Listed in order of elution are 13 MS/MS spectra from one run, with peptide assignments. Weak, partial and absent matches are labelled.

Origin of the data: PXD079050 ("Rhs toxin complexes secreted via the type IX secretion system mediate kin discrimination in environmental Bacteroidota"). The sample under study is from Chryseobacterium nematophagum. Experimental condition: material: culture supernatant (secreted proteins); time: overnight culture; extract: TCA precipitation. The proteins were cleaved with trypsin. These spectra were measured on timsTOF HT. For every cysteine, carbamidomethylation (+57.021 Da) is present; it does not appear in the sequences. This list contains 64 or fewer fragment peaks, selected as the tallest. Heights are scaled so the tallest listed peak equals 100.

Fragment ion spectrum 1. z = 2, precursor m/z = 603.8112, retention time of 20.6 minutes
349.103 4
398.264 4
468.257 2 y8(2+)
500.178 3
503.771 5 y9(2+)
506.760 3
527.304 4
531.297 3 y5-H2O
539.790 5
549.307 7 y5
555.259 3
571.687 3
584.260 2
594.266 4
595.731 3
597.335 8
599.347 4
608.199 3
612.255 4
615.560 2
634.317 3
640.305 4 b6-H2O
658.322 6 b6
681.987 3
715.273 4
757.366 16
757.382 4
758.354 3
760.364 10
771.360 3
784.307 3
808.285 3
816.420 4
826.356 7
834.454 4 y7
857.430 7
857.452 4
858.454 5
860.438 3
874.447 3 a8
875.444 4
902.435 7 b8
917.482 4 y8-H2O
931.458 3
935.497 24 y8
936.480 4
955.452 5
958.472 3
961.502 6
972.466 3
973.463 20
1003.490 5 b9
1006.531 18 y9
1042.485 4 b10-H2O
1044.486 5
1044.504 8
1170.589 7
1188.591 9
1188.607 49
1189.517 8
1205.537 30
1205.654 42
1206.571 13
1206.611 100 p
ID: EAATERPFTGK, 99%

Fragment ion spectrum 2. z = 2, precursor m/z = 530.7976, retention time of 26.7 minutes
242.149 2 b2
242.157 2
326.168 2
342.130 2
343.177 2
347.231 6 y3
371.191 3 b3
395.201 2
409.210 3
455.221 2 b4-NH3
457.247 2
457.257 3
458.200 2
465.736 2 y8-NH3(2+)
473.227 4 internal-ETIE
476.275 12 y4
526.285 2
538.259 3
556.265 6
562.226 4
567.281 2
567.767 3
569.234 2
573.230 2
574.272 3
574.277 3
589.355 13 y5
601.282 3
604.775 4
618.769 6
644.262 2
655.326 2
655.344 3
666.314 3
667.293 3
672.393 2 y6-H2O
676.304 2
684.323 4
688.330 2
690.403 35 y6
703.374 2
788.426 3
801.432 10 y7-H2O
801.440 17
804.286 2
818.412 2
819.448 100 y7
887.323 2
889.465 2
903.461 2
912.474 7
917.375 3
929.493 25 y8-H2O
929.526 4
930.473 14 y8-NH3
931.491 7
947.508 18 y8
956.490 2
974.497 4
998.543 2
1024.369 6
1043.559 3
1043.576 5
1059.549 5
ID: LQETIETVK, 99%

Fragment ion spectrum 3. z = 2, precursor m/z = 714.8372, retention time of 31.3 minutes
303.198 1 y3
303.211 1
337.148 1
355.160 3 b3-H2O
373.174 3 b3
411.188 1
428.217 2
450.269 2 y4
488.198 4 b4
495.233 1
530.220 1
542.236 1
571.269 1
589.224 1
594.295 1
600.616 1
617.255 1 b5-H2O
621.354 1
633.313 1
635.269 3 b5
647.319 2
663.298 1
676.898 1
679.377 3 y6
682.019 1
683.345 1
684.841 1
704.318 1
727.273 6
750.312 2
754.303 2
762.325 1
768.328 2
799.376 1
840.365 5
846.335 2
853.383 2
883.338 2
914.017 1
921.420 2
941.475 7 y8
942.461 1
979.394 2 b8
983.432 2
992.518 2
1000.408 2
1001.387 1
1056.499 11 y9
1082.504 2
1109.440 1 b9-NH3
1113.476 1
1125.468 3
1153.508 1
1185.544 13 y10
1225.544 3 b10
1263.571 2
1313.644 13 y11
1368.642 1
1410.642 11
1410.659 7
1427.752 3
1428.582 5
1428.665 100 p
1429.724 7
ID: DKEDFDTQFVGK, 99%

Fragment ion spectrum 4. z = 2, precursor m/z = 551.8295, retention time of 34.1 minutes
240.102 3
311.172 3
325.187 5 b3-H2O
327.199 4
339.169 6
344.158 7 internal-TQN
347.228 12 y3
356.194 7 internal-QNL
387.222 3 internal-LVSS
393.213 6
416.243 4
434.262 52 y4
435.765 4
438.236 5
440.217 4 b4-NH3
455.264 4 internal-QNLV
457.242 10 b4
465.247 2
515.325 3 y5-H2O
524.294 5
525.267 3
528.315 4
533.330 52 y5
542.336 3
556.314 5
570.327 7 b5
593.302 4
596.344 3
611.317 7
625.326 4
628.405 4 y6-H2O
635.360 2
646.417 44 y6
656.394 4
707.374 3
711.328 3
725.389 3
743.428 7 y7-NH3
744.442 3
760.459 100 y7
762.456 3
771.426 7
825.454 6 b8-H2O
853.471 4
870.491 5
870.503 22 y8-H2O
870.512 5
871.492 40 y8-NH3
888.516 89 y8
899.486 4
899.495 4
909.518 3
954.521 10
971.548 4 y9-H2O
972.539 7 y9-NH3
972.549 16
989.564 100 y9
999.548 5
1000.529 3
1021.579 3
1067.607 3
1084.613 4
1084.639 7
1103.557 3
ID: ITQNLVSSLK, 99%

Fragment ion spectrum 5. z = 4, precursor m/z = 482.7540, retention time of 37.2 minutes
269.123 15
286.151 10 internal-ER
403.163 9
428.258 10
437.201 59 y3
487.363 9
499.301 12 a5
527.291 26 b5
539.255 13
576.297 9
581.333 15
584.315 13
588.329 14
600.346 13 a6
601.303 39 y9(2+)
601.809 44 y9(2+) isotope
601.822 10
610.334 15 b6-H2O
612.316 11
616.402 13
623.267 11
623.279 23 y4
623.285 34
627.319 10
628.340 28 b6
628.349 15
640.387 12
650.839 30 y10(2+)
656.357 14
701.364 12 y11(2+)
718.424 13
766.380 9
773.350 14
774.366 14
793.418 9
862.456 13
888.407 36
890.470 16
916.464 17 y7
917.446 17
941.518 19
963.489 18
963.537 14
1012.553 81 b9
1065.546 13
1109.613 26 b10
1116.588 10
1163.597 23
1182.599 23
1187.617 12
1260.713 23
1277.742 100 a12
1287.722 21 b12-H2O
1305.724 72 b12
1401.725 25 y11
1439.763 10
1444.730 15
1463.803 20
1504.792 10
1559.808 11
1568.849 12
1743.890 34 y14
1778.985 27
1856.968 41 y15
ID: ALRGETVERPPVWMMR, 99%

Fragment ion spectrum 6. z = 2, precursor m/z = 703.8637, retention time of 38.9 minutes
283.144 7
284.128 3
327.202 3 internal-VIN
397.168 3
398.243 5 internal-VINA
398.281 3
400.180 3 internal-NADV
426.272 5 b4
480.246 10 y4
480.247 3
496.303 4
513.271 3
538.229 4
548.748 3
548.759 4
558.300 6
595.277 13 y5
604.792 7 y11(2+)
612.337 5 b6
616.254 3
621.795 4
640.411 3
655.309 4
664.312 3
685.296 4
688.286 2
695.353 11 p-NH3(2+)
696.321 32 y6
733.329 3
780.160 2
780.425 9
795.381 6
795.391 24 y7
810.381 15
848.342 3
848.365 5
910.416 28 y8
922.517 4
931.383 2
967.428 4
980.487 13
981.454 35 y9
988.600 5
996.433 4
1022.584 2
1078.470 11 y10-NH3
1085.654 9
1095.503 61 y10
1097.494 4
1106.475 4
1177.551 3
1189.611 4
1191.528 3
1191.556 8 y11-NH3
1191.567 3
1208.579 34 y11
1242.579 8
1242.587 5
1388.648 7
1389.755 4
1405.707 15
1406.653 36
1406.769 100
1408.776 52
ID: VVINADVTDADFK, 99%

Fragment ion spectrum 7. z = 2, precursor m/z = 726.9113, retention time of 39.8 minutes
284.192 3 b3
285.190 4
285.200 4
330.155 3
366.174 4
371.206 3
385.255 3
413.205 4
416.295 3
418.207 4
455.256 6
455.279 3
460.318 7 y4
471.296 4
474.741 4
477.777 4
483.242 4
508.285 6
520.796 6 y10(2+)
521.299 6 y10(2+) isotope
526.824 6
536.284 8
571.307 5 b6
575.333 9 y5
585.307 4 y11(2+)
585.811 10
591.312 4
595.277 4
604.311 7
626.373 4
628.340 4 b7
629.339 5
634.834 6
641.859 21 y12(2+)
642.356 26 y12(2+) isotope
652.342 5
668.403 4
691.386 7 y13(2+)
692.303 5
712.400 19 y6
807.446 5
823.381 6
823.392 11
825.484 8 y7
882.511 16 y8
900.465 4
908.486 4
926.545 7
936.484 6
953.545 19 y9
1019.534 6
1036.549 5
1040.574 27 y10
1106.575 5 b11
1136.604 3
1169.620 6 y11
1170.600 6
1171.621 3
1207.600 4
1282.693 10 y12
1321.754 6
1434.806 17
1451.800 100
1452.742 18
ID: AVLESAGIHDILSK, 99%

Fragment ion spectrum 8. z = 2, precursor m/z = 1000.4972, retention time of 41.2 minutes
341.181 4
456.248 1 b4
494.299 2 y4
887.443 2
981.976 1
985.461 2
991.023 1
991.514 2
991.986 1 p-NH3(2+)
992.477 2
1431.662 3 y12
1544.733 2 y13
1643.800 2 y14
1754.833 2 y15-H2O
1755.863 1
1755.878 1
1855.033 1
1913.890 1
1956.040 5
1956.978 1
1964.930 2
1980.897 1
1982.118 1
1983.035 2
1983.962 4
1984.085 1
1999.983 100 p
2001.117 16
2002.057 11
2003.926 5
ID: NIEVICNGFKTDDYLAK, 90%

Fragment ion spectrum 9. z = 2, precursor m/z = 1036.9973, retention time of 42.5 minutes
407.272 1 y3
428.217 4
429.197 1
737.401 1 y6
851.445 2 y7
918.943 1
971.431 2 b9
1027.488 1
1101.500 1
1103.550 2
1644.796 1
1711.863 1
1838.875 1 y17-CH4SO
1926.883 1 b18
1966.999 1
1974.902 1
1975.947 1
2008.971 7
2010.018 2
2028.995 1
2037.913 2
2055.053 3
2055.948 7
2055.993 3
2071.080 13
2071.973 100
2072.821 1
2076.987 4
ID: VAM[+15.9949]SNTFGFGGHNACVLFK, 90%

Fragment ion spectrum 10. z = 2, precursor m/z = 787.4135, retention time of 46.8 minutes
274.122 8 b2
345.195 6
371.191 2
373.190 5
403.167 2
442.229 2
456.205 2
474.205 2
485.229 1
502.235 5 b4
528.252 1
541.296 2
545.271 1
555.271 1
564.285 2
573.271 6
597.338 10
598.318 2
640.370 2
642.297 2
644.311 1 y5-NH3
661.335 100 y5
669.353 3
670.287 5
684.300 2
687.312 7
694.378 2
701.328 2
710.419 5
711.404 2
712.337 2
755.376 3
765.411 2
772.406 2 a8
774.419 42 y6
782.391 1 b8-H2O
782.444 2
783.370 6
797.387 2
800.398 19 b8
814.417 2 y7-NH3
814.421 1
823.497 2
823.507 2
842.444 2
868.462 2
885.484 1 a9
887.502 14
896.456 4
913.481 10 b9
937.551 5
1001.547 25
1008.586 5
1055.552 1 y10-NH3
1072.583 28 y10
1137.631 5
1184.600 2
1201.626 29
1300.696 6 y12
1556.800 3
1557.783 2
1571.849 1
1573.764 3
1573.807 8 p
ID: LCLDGIAGIYFGFK, 80%; else LCLDGIGAIYFGFK, 5%
The peaks leave doubt about the order of one residue pair.

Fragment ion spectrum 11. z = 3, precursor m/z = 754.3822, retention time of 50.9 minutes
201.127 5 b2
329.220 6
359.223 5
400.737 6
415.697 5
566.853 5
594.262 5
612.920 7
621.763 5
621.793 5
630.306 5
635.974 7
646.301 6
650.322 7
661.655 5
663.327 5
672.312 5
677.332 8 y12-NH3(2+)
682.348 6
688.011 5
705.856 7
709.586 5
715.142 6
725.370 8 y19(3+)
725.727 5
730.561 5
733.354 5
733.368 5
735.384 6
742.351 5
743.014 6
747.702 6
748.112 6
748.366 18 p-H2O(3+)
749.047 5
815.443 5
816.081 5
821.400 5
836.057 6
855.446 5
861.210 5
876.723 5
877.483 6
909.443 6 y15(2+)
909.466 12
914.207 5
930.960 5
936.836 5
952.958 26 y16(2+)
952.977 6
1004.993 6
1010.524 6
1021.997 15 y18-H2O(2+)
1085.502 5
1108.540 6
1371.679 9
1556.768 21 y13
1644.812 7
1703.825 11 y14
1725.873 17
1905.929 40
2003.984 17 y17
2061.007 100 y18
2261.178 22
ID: SIGVSNFWQEHLEALSQTSK, 90%

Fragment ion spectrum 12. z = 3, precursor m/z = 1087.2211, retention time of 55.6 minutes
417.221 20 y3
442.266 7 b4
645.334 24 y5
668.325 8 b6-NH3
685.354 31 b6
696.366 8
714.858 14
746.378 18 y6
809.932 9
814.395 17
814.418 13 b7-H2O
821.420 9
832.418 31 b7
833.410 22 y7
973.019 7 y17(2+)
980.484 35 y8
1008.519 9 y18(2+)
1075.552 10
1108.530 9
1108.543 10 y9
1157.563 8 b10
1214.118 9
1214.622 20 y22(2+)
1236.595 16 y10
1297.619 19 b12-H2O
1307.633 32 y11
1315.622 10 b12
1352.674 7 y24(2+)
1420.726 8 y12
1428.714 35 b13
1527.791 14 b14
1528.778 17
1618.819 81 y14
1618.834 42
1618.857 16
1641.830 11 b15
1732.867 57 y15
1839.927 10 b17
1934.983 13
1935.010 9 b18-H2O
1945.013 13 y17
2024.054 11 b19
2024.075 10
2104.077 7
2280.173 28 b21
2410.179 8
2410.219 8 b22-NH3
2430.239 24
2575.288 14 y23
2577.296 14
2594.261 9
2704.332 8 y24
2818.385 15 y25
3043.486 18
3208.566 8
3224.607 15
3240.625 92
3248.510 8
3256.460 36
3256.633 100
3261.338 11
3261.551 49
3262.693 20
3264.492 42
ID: TVQINEFPNNSALVNPTLAQQFSTDIQNR, 99%

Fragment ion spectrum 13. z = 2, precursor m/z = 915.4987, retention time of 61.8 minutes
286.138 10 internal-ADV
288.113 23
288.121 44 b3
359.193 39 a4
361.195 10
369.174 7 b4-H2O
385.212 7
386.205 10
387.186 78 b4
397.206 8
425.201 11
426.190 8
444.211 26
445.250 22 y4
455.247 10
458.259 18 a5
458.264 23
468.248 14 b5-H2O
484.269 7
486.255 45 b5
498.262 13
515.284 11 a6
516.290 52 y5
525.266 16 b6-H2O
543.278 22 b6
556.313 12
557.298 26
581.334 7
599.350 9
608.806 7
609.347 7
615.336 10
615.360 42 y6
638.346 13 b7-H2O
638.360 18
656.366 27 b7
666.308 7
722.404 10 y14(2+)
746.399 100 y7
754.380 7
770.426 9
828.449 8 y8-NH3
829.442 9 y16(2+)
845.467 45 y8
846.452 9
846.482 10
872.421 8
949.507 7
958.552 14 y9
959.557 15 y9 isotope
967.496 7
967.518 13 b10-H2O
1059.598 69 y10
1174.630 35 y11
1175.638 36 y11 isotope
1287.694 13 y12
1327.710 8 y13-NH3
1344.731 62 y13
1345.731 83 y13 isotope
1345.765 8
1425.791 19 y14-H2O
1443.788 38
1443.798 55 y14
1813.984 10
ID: TADVVGLDTLVMVANGVR, 99%